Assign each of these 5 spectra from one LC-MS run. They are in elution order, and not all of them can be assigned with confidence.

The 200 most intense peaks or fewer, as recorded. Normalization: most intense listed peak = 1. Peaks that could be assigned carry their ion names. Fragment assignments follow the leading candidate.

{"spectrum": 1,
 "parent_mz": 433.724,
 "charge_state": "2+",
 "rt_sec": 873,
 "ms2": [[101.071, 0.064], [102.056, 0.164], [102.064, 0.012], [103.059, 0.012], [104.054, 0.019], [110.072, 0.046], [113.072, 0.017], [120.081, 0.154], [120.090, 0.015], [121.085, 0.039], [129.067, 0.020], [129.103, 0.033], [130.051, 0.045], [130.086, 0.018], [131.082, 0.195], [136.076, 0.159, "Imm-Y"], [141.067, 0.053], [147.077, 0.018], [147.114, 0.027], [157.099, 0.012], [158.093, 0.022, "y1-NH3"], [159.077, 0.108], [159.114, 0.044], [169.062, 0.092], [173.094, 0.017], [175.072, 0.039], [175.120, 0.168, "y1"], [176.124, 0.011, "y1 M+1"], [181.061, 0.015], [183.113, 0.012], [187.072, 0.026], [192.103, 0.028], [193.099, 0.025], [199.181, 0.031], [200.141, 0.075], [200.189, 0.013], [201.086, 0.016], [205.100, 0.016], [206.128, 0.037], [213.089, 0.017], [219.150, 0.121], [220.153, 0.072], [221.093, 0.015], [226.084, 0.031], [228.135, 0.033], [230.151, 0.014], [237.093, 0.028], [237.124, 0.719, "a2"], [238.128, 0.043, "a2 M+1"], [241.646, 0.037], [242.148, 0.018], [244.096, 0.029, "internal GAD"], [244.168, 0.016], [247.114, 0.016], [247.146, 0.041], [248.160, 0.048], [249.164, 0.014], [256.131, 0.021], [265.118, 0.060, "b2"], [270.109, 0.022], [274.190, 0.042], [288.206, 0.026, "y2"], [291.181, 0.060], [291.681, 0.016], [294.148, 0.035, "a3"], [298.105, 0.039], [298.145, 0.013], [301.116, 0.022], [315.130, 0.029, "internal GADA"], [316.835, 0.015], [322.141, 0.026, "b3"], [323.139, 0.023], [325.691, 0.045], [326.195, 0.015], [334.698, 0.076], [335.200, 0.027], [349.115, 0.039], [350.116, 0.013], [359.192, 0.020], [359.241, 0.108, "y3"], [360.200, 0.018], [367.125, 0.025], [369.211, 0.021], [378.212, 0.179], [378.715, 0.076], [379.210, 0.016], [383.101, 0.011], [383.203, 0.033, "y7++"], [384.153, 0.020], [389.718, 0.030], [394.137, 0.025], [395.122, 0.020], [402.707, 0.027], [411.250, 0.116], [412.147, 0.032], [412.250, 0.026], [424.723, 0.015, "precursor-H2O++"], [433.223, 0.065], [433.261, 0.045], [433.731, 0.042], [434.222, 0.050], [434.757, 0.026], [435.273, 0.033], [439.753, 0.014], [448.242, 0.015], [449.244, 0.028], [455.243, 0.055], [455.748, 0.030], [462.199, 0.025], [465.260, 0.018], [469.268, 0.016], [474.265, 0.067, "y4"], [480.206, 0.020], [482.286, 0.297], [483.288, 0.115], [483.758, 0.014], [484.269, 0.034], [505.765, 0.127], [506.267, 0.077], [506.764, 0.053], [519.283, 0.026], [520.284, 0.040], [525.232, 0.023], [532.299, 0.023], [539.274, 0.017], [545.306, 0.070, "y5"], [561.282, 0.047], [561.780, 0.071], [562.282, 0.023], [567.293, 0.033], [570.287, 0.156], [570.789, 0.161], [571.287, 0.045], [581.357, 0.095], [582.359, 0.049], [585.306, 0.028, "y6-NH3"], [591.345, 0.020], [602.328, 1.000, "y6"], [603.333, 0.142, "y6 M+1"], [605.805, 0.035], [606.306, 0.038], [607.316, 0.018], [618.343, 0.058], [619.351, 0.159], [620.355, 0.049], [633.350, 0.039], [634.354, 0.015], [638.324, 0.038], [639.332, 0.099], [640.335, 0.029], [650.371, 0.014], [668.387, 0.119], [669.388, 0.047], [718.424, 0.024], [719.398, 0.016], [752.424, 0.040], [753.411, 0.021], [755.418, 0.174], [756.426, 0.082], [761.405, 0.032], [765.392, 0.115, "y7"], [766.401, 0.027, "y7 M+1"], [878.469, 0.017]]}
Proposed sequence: TYGADALR
ID confidence: 0.99
Modified residues: none
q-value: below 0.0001
Likely co-fragmented peptide: EGENISSVAHVR/3 at m/z 433.22, with 187.072 b2; 274.190 y2; 411.250 y3; 482.286 y4; 581.357 y5; 668.387 y6; 755.418 y7

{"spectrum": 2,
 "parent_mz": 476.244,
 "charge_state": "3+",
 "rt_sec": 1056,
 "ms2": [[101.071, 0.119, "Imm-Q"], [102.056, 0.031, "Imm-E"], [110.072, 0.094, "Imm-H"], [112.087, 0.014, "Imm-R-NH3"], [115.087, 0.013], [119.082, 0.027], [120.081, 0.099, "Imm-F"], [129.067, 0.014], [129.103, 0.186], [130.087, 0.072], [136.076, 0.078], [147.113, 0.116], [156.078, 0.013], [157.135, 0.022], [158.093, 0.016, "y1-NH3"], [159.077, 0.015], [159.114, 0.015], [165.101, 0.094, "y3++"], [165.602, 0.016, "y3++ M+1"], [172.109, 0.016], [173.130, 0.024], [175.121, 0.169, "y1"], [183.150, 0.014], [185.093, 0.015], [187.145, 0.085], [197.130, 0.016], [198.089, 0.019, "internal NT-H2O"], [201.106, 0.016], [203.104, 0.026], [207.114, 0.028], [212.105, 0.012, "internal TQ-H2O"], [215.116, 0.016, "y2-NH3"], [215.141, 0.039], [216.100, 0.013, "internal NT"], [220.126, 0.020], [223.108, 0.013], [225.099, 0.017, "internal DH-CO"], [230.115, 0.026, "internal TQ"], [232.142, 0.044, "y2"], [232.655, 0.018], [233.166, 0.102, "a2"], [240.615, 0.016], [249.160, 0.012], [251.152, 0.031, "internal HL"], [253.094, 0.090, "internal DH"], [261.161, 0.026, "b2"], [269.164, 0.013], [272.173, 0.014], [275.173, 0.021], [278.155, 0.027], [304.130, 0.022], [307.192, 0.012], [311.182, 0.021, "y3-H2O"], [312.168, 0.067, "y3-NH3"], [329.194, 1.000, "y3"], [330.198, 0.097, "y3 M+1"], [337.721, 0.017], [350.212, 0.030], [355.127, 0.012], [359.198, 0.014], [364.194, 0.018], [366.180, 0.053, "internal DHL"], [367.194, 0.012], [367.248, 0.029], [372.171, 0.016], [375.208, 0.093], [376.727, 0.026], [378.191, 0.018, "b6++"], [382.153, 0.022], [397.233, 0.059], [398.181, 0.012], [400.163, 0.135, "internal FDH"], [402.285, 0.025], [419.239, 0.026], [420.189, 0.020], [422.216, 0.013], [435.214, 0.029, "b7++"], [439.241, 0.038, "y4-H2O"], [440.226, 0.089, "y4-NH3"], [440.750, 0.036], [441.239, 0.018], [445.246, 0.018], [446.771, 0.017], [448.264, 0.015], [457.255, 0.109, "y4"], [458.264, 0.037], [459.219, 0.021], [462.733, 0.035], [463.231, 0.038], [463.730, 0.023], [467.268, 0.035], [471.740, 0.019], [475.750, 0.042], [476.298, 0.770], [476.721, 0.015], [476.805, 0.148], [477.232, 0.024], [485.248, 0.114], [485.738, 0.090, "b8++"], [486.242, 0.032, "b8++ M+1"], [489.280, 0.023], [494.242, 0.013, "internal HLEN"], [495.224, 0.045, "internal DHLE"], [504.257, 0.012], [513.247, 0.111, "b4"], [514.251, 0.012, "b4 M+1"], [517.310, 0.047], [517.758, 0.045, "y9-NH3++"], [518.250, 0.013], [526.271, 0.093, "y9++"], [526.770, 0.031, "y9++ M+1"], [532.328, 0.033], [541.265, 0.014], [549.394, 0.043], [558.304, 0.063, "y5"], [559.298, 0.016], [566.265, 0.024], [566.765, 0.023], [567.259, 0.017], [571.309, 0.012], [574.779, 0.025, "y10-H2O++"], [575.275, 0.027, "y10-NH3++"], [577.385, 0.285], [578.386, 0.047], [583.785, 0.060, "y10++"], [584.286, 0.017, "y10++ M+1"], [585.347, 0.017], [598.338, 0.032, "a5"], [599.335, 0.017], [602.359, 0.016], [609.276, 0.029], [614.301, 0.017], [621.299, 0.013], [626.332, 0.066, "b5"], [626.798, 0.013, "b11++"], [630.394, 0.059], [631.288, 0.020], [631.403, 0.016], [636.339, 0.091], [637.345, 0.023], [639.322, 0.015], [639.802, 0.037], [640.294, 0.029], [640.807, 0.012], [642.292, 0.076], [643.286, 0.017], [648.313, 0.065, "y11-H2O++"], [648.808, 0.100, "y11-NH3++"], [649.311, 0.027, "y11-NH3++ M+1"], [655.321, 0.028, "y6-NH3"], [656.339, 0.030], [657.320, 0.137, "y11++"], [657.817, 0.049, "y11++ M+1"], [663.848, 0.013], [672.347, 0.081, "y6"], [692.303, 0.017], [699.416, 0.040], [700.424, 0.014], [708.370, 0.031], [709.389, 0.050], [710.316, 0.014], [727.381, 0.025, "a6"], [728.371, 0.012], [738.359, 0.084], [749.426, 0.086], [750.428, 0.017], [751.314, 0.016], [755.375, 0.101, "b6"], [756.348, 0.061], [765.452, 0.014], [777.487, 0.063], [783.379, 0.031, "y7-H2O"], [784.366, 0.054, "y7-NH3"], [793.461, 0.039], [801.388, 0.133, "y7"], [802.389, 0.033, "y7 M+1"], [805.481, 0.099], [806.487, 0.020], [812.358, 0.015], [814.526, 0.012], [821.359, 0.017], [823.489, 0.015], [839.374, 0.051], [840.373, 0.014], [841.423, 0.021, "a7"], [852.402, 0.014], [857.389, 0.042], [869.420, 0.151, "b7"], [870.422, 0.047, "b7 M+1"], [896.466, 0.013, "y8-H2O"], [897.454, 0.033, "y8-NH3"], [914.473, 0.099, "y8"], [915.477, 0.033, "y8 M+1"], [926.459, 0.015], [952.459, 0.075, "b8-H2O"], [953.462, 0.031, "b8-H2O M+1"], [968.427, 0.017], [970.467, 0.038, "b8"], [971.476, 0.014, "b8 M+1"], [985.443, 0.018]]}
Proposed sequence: IFDHLENTQPGR
ID confidence: 0.99
Modified residues: none
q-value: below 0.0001
Likely co-fragmented peptide: RPLPLPMK/2 at m/z 476.30, with 147.113 y1; 278.155 y2; 367.248 b3; 375.208 y3; 577.385 b5; 585.347 y5; 805.481 b7

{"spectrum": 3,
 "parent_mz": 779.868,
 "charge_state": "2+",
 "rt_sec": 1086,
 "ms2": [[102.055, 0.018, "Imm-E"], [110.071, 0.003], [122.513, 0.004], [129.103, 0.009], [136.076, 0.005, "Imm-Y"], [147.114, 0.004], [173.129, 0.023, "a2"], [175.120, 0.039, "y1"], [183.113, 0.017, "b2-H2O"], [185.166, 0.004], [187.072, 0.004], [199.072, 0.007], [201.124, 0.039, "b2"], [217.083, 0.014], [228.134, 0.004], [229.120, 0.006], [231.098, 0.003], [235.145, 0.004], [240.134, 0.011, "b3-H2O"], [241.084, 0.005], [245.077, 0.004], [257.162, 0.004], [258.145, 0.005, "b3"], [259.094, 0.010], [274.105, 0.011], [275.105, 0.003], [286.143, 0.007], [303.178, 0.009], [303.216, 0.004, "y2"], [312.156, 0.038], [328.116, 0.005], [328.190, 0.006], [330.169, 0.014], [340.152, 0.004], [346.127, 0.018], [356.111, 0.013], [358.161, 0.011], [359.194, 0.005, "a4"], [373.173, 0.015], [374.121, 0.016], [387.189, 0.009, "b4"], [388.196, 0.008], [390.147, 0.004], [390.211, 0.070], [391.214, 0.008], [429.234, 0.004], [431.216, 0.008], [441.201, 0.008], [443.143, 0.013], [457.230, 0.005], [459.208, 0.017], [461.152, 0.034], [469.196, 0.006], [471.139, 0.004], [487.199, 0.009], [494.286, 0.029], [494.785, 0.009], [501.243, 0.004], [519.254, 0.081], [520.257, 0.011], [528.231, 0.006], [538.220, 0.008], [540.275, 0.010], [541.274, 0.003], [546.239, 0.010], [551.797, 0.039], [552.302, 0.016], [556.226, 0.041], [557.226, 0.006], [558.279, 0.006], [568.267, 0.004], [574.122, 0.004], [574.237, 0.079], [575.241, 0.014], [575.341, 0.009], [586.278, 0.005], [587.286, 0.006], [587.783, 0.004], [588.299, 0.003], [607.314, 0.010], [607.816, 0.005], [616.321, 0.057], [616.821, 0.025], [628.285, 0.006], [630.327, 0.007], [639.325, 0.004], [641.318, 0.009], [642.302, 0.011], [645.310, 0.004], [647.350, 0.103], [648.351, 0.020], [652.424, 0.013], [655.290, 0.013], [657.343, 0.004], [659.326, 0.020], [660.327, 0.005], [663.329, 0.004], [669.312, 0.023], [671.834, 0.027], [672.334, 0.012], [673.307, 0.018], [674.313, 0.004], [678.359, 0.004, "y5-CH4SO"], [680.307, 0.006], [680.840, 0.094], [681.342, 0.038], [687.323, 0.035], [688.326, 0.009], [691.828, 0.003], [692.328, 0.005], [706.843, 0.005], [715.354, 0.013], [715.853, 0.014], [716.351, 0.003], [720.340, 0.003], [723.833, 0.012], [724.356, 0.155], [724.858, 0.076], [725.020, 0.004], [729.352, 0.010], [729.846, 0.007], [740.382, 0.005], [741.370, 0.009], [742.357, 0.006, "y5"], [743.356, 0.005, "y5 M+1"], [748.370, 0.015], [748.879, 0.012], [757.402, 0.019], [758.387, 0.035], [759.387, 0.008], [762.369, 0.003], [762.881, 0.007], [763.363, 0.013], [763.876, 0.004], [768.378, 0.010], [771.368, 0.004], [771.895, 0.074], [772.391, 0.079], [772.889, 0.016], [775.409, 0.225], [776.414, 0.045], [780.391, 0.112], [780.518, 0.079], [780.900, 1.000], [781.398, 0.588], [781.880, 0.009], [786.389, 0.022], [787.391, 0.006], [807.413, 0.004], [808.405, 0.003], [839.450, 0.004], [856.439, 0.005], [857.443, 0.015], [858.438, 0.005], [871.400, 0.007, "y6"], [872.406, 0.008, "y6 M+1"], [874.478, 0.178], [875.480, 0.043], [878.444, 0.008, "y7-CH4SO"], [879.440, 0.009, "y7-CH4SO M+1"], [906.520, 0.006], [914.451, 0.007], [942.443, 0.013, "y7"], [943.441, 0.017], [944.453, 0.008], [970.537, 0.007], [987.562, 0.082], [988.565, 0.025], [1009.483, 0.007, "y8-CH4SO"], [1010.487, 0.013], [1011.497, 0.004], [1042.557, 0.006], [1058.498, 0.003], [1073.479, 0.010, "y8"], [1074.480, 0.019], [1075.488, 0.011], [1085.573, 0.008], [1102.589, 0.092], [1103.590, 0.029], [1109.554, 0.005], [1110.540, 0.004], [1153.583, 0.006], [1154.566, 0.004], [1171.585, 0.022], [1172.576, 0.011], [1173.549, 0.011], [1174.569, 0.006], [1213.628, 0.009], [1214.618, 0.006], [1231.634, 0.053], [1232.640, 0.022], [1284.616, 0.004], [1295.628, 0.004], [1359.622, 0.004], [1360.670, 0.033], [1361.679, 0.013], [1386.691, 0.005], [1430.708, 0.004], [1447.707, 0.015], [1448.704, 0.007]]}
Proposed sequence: ISGEVMAEYM[Oxidation]EKR
ID confidence: 0.90
Modified residues: oxidation on M10
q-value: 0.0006

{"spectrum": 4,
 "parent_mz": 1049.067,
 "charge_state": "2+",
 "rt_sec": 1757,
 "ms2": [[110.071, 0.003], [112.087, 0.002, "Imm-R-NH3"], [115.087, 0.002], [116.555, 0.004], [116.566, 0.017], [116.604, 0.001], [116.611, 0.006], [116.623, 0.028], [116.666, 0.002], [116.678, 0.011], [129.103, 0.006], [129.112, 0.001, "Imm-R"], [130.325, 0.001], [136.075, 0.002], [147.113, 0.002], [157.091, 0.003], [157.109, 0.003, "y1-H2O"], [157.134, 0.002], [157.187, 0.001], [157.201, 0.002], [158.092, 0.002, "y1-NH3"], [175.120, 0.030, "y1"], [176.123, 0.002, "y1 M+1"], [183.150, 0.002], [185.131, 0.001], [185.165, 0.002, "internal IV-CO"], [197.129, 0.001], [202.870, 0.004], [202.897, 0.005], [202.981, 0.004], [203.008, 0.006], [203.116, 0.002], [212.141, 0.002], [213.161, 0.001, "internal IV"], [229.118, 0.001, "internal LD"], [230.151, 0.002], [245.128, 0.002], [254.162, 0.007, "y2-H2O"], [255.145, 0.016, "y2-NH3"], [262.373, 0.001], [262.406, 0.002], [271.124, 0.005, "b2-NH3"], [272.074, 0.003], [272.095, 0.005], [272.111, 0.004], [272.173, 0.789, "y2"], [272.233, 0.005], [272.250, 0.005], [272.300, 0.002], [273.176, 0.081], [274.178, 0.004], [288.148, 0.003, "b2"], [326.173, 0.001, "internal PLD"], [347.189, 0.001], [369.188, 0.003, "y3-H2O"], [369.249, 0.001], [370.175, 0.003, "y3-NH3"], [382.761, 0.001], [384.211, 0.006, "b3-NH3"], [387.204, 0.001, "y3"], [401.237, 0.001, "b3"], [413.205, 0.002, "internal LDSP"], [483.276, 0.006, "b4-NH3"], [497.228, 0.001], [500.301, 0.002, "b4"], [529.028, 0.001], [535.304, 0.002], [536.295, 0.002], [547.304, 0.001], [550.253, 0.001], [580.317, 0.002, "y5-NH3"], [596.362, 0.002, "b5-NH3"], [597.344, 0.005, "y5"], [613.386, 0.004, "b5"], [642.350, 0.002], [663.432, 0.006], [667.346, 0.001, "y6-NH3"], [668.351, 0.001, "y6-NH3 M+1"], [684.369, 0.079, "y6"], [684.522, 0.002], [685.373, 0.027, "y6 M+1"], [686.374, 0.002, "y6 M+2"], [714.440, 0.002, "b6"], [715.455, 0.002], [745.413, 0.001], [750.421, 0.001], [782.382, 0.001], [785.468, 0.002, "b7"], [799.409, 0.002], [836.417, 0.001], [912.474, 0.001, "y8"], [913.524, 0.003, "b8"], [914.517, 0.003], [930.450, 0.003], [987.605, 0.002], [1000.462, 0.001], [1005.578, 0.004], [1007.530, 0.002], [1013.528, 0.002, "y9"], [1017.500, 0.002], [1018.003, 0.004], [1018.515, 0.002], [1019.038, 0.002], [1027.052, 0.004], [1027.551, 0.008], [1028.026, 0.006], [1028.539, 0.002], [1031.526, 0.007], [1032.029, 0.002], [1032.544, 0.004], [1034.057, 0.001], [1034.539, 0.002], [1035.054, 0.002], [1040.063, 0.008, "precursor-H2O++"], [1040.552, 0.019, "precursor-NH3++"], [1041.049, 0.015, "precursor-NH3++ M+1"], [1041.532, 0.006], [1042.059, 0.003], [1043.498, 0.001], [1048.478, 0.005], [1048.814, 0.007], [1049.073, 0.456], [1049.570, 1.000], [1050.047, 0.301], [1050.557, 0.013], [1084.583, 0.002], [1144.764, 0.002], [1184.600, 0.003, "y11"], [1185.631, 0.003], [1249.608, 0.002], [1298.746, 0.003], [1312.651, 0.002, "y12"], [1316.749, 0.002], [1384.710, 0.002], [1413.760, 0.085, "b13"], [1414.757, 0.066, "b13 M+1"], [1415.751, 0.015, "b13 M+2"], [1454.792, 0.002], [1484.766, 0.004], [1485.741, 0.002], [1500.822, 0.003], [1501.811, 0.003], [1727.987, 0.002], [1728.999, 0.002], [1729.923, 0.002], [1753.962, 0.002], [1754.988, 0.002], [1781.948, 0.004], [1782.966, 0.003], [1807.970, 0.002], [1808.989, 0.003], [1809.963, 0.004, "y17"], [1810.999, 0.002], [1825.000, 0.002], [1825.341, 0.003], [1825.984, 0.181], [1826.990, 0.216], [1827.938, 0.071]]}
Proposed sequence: MRIVITAQGNTLDSPLDPR
ID confidence: 0.60

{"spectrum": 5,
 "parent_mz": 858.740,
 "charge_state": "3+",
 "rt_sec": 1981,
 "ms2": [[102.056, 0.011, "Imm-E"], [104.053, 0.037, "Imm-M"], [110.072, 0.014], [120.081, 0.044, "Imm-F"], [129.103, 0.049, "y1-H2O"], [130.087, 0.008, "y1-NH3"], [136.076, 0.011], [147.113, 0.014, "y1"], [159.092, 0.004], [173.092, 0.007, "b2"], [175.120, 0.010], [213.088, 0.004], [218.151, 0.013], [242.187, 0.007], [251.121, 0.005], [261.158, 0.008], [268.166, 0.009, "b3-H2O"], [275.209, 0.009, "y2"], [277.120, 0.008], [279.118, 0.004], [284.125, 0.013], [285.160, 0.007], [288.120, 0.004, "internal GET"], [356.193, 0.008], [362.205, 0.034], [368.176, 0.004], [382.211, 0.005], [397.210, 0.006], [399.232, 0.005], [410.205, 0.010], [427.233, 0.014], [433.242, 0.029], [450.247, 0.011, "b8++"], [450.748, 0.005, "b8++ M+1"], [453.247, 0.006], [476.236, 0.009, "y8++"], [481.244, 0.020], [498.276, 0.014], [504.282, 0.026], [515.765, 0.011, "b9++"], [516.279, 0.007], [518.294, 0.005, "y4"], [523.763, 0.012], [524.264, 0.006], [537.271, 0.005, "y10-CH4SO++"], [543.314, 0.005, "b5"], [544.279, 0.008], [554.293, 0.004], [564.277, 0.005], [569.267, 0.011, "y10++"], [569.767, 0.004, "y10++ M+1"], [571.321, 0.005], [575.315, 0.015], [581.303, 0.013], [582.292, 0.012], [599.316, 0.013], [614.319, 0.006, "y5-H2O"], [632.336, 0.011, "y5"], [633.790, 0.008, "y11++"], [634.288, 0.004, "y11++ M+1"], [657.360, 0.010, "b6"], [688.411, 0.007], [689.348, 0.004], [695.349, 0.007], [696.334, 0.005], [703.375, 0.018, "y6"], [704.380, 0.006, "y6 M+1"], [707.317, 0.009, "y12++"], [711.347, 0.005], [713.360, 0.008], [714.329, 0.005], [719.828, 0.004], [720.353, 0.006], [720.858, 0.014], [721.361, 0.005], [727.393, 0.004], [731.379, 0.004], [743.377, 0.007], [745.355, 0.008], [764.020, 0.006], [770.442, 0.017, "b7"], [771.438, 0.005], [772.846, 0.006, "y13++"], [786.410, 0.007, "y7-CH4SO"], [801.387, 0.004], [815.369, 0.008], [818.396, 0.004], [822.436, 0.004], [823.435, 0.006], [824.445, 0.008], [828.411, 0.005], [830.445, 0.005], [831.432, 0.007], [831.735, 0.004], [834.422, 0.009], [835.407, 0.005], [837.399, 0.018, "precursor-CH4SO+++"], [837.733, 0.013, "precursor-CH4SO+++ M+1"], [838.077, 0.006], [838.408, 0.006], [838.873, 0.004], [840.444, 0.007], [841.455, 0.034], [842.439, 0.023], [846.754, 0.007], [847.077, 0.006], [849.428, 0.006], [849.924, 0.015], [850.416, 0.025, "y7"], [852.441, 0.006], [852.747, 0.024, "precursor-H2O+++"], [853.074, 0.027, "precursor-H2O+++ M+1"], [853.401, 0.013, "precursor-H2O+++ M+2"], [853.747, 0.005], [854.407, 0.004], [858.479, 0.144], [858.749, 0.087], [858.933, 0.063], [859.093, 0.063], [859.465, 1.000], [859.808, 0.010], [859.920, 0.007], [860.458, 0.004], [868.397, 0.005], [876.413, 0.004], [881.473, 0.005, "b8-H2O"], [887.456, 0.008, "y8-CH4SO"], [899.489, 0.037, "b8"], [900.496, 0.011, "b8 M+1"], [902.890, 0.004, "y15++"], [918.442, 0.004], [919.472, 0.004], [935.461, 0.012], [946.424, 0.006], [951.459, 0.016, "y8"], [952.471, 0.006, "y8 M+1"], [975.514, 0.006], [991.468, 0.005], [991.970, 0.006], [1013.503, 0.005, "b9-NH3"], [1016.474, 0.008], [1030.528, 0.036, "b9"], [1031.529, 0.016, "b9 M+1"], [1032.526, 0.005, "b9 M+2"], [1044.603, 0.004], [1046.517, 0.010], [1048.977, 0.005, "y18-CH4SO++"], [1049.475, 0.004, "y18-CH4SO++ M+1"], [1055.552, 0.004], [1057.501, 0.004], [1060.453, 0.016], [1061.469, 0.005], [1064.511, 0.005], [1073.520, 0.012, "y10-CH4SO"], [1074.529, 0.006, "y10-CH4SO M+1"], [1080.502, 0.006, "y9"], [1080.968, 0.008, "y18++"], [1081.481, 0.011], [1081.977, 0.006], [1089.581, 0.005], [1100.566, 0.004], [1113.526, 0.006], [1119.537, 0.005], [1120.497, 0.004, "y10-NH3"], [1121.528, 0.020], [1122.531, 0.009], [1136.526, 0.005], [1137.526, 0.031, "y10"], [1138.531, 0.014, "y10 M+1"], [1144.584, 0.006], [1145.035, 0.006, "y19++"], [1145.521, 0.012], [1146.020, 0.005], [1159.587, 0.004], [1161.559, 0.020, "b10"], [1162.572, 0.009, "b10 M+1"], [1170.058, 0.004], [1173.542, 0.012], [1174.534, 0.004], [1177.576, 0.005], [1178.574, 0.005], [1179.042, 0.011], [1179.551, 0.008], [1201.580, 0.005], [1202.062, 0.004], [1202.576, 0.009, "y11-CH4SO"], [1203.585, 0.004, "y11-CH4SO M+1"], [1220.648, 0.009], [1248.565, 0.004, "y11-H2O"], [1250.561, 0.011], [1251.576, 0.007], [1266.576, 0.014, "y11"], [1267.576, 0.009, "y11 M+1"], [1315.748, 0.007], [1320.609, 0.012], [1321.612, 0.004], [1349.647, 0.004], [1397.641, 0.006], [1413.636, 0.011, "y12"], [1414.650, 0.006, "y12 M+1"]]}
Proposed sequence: ATLKENLEMMFEGETM[Oxidation]ANNEKK
ID confidence: 0.99
Modified residues: oxidation on M16
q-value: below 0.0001

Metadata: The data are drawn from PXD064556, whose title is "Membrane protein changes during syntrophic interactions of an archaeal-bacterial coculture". Species listed for the study: Nitratidesulfovibrio vulgaris str. Hildenborough and Methanococcus maripaludis S2. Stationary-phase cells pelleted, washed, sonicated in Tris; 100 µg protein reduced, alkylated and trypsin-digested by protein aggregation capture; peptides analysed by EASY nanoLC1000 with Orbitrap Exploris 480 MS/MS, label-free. Sample details: material: whole cells; medium: CCMA medium, anaerobic, 37 °C; time: stationary phase. The proteins were cleaved with trypsin. Spectra from Orbitrap Exploris 480, fragmentation method HCD.